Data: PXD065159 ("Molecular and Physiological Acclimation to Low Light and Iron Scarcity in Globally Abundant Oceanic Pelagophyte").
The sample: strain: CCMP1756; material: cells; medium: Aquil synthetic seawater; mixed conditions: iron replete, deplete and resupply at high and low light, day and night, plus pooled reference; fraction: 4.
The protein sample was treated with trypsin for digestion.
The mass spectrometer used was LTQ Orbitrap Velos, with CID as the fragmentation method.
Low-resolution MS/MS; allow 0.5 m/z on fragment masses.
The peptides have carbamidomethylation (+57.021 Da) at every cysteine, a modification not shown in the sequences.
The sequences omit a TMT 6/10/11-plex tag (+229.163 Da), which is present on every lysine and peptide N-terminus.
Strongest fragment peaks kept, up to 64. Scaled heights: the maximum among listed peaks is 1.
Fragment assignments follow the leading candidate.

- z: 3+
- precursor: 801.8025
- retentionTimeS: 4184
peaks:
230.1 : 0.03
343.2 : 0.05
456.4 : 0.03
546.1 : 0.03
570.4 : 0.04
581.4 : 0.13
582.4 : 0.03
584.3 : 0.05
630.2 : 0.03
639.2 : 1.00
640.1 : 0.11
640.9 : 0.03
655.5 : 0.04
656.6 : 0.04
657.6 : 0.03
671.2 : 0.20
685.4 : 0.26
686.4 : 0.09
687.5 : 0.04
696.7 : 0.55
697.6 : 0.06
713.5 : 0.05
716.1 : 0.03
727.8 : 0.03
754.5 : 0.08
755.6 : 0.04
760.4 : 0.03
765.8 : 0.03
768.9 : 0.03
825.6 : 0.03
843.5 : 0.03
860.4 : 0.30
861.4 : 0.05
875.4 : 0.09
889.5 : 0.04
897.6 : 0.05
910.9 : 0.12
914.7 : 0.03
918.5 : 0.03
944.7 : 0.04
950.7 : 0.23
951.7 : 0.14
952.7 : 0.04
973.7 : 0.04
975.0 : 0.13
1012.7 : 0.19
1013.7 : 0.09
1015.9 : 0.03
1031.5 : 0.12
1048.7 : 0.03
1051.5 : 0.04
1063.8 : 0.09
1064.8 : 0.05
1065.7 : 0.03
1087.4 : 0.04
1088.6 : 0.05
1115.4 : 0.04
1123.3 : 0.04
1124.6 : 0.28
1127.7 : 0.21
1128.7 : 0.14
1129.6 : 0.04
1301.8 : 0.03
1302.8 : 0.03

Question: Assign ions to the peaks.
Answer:
584.3: y(6)
655.5: y(7)
754.5: y(8)
950.7: y(10)
1063.8: y(11)
639.2: y(13)++
696.7: y(14)++
860.4: y(17)++
975.0: y(19)++
1031.5: y(20)++
456.4: b(2)
570.4: b(3)
685.4: b(4)
897.6: b(6)
1012.7: b(7)
1127.7: b(8)
671.2: b(10)++
825.6: b(13)++
875.4: b(14)++
910.9: b(15)++
1015.9: b(17)++
1115.4: b(20)++
686.4: b(4) M+1
755.6: y(8) M+1
951.7: y(10) M+1
1013.7: b(7) M+1
1064.8: y(11) M+1
1128.7: b(8) M+1

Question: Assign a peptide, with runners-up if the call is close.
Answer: LLNDVLDDGRIPVVAPIAAGR
Conf.: very strong, 99%
Alternatives: n/a

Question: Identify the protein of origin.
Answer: acetylglutamate kinase (PECAL_1P33280, A0A8J2S7C4), residues 192 to 212.